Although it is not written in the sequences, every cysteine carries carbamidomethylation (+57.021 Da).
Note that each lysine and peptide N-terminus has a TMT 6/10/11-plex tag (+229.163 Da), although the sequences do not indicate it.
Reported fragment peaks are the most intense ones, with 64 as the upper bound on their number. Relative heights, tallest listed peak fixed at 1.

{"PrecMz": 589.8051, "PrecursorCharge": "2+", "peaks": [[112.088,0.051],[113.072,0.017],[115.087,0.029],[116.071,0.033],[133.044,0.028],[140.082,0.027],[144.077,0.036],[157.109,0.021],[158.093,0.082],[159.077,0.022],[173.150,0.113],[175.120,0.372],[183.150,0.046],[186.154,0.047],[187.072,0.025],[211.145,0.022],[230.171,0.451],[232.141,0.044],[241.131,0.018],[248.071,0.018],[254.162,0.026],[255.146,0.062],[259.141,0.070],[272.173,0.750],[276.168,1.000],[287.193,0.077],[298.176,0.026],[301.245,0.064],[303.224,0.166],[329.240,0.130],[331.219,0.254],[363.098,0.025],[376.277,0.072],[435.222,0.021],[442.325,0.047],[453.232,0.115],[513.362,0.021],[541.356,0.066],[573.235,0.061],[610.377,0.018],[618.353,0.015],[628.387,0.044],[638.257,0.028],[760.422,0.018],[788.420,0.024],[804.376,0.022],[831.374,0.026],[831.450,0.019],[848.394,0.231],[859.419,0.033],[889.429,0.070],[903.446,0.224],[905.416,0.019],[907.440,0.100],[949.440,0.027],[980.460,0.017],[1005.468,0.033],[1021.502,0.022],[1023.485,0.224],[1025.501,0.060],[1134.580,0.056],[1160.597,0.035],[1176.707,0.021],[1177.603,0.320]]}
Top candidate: TPLSCDTR 0.99
Modified residues: only the fixed ones
Precursor error: -0.6 ppm
Intensity explained: 54%
Bonds covered: 6 of 7
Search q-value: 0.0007
From protein: DNA-directed RNA polymerase subunit beta' (rpoC, Q0K607)
Protein's organism: Cupriavidus necator
Precursor neutral mass: 1177.596 Da
Residues the ladder does not order: P2-L3
Labelled peaks: 175.120 = y_1, 276.168 = y_2, 638.257 = y_5, 848.394 = y_7, 331.219 = b_1, 541.356 = b_3, 628.387 = b_4, 788.420 = b_5, 903.446 = b_6, 157.109 = y_1-H2O, 158.093 = y_1-NH3, 259.141 = y_2-NH3, 831.374 = y_7-NH3, 610.377 = b_4-H2O, 303.224 = a_1, 513.362 = a_3, 760.422 = a_5, 183.150 = int(PL-CO), 211.145 = int(PL), 248.071 = int(SC), 298.176 = int(PLS), 363.098 = int(SCD), 573.235 = int(PLSCD), 112.088 = immonium R-NH3, 133.044 = immonium C(cam), 230.171 = tag ion

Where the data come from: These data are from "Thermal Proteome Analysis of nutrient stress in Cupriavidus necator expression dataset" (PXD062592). Material from Cupriavidus necator H16 was analysed. The sample: strain: H16; material: cells. Digestion protease: trypsin. Run on Q Exactive. Fragment peaks have been charge-reduced to 1+ wherever their charge could be determined.